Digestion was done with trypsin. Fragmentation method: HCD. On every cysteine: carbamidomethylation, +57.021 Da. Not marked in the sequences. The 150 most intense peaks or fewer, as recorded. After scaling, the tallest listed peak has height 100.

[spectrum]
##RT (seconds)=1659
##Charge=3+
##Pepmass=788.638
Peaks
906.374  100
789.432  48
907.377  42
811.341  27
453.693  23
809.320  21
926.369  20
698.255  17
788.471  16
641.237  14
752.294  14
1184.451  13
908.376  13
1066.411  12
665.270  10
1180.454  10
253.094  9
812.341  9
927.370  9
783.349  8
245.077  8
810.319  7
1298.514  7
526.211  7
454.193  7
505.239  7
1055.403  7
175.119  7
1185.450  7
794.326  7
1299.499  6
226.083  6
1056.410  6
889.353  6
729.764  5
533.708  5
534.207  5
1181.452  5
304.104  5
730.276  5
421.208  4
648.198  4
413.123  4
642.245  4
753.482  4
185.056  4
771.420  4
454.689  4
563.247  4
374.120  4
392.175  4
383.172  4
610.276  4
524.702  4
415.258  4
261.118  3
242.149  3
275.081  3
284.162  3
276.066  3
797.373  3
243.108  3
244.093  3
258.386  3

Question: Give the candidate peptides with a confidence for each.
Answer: HDCLDGIDEENCPGSCSNER
Match confidence: 99%
Alternatives: none in contention

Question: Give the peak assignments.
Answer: y1 at 175.12, y4 at 505.24, y5 at 665.27, y6 at 752.29, y7 at 809.32, y8 at 906.37, y8^2 at 453.69, y9 at 1066.41, y9^2 at 533.71, y10 at 1180.45, b2 at 253.09, b3 at 413.12, b4 at 526.21, b5 at 641.24, b6 at 698.26, b7 at 811.34, b8 at 926.37, b9 at 1055.40, b10 at 1184.45, b11 at 1298.51, b12^2 at 729.76, y8-NH3 at 889.35, y9-H2O^2 at 524.70, a7 at 783.35, int(EN-H2O) at 226.08, int(EN) at 244.09, int(DE) at 245.08, int(NC) at 275.08, int(DC) at 276.07, int(DEE) at 374.12, y8^2 13C at 454.19, y9^2 13C at 534.21, b5 13C at 642.25, y7 13C at 810.32, b7 13C at 812.34, y8 13C at 907.38, y8 13C2 at 908.38, b8 13C at 927.37, b9 13C at 1056.41, y10 13C at 1181.45, b10 13C at 1185.45

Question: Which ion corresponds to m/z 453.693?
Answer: m/z 453.693: y8^2, the last 8 residues (PGSCSNER), charge 2+.

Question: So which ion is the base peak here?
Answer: m/z 906.374 is identified as y8, representing the last 8 residues (PGSCSNER), charge 1+.

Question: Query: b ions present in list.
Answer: b2, b3, b4, b5, b6, b7, b8, b9, b10, b11 and b12.